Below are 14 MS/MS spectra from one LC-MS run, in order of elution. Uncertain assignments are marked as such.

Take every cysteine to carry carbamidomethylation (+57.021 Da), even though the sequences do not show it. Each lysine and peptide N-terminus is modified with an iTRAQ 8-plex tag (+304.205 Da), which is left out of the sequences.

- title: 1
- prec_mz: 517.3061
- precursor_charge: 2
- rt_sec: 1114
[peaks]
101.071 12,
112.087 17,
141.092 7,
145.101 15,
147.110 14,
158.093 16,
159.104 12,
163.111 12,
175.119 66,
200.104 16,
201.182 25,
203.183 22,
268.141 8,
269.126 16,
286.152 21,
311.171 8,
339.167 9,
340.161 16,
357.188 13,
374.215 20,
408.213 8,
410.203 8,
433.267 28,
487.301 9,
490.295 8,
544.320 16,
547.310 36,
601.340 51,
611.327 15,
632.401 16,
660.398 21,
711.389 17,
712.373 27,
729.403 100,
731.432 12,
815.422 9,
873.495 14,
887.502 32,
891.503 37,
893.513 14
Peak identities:
175.119 y1
374.215 y3
487.301 y4
544.320 y5
601.340 y6
433.267 b1
490.295 b2
547.310 b3
660.398 b4
731.432 b5
158.093 y1-NH3
286.152 y2-NH3
357.188 y3-NH3
632.401 a4
101.071 imm. Q
112.087 imm. R-NH3
First choice: QGGLAQR, probability 0.95
Calculated monoisotopic mass: 1032.5983 Da
Intensity explained: 44%

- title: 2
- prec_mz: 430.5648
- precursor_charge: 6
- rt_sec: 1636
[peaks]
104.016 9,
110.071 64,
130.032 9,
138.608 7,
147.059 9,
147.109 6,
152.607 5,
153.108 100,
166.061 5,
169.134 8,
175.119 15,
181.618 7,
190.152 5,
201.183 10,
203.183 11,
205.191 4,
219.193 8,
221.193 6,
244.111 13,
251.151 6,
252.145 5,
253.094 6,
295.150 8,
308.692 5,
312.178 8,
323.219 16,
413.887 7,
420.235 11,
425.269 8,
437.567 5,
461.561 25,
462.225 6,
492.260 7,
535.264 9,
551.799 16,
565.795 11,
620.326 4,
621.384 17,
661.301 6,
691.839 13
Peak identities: no assignments
First choice: not identified

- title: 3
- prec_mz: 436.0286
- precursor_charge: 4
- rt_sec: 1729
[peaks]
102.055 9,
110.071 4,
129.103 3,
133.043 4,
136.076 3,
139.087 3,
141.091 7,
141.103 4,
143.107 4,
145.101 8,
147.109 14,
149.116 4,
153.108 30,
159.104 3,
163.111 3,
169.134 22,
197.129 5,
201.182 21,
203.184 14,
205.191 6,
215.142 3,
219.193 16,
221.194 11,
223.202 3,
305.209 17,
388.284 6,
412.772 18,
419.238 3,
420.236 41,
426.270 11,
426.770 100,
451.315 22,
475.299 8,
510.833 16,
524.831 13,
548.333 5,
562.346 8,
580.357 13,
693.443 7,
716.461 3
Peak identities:
451.315 y1
580.357 y2
420.236 b1
426.770 b2++
562.346 y2-H2O
102.055 imm. E
First choice: DKLVPEK, probability 0.50; another sequence or form, probability 0.50

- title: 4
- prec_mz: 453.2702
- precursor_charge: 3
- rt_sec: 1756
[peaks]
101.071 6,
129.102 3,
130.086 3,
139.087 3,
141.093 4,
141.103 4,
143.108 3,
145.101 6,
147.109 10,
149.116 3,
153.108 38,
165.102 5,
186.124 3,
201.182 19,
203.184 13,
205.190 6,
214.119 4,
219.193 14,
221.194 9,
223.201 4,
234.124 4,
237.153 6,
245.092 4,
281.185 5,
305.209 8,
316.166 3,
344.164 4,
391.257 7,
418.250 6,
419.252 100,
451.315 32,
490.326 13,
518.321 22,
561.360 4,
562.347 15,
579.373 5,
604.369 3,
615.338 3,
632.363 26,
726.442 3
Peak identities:
451.315 y1
726.442 y4
419.252 b1
518.321 b2
632.363 b4
615.338 b4-NH3
391.257 a1
490.326 a2
604.369 a4
214.119 int VGG
305.209 tag ion
First choice: NVGGGAFK, probability 0.50; another sequence or form, probability 0.50

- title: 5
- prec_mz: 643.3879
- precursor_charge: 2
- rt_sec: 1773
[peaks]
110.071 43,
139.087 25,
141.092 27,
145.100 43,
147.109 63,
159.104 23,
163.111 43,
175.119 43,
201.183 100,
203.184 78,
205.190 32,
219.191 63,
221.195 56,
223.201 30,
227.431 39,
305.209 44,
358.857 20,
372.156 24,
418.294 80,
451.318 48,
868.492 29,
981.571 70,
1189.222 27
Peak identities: no assignments
First choice: no reliable match

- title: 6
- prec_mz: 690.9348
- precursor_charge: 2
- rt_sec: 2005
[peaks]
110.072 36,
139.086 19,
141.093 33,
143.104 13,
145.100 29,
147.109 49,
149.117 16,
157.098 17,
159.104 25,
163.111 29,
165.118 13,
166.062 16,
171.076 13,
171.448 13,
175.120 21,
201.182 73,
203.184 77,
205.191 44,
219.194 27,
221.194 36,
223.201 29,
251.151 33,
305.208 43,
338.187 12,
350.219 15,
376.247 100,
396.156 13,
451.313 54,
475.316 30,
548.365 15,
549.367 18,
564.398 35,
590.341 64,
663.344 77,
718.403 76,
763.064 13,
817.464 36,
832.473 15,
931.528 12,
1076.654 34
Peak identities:
451.313 y1
564.398 y2
376.247 b1
475.316 b2
590.341 b3
718.403 b4
817.464 b5
305.208 tag ion
First choice: AVDQVIK, probability 0.80; another sequence or form, probability 0.20

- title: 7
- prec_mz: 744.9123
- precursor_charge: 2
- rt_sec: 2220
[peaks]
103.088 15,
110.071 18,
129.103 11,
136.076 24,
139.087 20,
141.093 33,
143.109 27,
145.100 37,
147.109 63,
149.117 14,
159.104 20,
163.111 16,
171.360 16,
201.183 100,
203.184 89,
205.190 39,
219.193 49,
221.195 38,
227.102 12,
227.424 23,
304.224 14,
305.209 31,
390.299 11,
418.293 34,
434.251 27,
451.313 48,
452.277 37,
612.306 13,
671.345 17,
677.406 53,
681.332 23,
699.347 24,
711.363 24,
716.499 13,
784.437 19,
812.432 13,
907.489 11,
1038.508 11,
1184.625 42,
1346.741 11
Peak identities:
451.313 y1
677.406 y3
452.277 b1
612.306 b2
1038.508 b6
681.332 b3-H2O
671.345 a3
305.209 tag ion
First choice: FCSLPEK, probability 0.85; another sequence or form, probability 0.15
Calculated monoisotopic mass: 1487.8268 Da
Intensity explained: 20%

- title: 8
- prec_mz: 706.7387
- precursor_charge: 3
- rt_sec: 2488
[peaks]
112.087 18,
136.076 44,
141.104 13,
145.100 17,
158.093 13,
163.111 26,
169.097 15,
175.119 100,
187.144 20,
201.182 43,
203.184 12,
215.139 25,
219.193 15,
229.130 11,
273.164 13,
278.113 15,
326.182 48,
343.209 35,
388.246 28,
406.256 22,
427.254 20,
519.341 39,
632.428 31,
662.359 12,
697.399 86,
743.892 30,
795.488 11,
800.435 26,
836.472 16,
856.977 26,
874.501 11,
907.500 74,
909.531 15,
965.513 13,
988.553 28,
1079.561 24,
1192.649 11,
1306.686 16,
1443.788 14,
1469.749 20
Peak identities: no assignments
First choice: not identified

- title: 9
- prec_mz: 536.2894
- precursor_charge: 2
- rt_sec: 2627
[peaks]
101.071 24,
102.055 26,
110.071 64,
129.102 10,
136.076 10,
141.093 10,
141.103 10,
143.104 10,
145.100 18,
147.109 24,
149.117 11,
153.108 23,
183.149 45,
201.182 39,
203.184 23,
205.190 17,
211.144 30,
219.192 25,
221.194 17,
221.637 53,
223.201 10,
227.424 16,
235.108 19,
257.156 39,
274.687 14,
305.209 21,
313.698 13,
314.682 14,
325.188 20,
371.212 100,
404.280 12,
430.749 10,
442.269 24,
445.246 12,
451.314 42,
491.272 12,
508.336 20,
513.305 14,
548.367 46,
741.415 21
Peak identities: no assignments
First choice: unidentified

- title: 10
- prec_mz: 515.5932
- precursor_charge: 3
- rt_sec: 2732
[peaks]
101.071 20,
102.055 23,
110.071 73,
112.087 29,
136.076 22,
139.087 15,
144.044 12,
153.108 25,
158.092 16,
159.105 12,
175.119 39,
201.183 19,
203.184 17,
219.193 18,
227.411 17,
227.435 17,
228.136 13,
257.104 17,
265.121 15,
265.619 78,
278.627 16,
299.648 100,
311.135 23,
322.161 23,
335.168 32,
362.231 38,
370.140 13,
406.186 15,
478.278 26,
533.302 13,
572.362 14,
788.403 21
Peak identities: no assignments
First choice: no peptide assigned

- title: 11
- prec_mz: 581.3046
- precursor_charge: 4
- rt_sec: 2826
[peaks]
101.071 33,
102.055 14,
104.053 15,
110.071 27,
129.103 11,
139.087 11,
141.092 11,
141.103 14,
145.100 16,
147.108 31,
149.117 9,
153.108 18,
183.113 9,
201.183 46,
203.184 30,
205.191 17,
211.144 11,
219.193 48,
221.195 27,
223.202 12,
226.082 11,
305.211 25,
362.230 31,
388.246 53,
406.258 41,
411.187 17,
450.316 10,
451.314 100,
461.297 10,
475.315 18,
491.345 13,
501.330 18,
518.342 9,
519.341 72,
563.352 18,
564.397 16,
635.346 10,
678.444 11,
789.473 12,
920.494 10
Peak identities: no assignments
First choice: none found

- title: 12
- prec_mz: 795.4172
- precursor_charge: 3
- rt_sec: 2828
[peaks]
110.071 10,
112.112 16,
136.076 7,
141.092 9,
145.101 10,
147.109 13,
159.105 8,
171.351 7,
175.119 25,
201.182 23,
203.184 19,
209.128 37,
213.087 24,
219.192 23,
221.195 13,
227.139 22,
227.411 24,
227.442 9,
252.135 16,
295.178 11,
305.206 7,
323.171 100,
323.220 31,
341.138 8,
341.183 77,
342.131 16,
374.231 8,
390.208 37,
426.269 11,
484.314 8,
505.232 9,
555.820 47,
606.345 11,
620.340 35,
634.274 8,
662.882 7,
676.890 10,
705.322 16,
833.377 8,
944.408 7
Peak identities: no assignments
First choice: unassigned

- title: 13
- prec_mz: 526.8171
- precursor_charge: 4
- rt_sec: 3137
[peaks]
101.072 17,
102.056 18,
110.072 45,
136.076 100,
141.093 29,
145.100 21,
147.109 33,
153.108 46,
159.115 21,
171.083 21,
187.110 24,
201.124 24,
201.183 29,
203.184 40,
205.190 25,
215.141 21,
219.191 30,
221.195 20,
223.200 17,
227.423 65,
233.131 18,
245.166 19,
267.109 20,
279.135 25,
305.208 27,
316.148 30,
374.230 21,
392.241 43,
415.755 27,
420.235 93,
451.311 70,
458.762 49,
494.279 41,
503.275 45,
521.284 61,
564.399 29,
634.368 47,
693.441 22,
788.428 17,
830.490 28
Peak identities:
451.311 y1
564.399 y2
693.441 y3
830.490 y4
415.755 y4++
420.235 b1
521.284 b2
634.368 b3
503.275 b2-H2O
392.241 a1
316.148 int SVE
102.056 imm. E
110.072 imm. H
305.208 tag ion
First choice: DTLLSVEIVHELK, probability 0.90
Calculated monoisotopic mass: 2103.2401 Da
Intensity explained: 42%

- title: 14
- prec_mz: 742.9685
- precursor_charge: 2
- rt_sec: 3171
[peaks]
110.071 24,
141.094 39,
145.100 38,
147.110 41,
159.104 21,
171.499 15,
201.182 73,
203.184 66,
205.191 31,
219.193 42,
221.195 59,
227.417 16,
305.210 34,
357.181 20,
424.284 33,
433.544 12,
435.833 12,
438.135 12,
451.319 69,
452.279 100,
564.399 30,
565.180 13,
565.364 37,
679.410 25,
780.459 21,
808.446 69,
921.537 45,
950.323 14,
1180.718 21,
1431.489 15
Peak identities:
451.319 y1
564.399 y2
452.279 b1
565.364 b2
679.410 b3
808.446 b4
921.537 b5
424.284 a1
780.459 a4
305.210 tag ion
First choice: FLNELLK, probability 0.60; FLNELIK, probability 0.30
The sequence fits with Ile and with Leu.

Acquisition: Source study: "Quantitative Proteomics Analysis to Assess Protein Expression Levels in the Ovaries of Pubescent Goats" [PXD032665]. Species of origin: Capra hircus. Sample conditions: strain: Anhui white goat; material: ovary; itraq mix: prepubertal and pubertal ovaries. For digestion, trypsin was used. Instrument for these spectra: Q Exactive HF.